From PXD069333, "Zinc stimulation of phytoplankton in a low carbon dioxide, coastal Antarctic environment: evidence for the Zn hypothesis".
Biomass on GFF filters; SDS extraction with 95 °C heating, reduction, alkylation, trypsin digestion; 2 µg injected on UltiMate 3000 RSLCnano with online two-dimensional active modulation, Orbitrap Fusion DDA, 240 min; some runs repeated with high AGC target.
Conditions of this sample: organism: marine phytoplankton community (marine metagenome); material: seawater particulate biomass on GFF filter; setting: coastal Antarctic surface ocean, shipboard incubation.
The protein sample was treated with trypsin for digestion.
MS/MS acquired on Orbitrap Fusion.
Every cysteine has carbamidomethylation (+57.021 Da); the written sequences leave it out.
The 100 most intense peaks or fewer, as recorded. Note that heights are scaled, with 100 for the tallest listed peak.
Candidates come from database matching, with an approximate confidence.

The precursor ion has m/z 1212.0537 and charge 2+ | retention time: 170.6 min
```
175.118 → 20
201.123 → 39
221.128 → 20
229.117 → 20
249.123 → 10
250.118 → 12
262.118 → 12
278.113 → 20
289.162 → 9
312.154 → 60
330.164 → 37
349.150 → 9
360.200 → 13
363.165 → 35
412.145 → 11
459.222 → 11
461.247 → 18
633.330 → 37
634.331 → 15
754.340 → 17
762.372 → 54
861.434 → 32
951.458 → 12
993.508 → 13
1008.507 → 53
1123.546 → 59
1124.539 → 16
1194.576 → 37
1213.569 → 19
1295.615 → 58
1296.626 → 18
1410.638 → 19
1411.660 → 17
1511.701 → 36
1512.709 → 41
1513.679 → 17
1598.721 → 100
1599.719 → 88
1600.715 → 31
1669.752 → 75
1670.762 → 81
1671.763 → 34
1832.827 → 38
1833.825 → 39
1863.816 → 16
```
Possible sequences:
1) DITFNYASTDTADFVETATANR (confidence 99%)
PTMs: none | Chemical formula: C104H155N27O40 | Calculated monoisotopic mass: 2422.0925 Da | Error: +0.2 ppm | Intensity explained: 93% | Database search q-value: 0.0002 | Residues the ladder does not order: D1-I2, F4-N5, T17-A18
Identified fragments: 1598.721 (y15) | 1599.719 (y15 iso1) | 1670.762 (y16 iso1) | 1669.752 (y16) | 312.154 (b3-H2O) | 1123.546 (y10) | 1295.615 (y12) | 762.372 (y7) | 1008.507 (y9) | 1512.709 (y14 iso1) | 201.123 (a2) | 1833.825 (y17 iso1) | 1832.827 (y17) | 1194.576 (y11) | 330.164 (b3) | 633.330 (y6) | 1511.701 (y14) | 363.165 (internal TFN) | 1671.763 (y16 iso2) | 861.434 (y8) | 1600.715 (y15 iso2) | 229.117 (b2) | 175.118 (y1) | 278.113 (internal NY) | 221.128 (internal TF-CO) | 1410.638 (y13) | 1296.626 (y12 iso1) | 461.247 (y4) | 754.340 (b6) | 1124.539 (y10 iso1) | 634.331 (y6 iso1) | 360.200 (y3) | 262.118 (internal FN) | 250.118 (internal NY-CO) | 459.222 (b4-H2O) | 249.123 (internal TF) | 349.150 (internal NYA) | 289.162 (y2)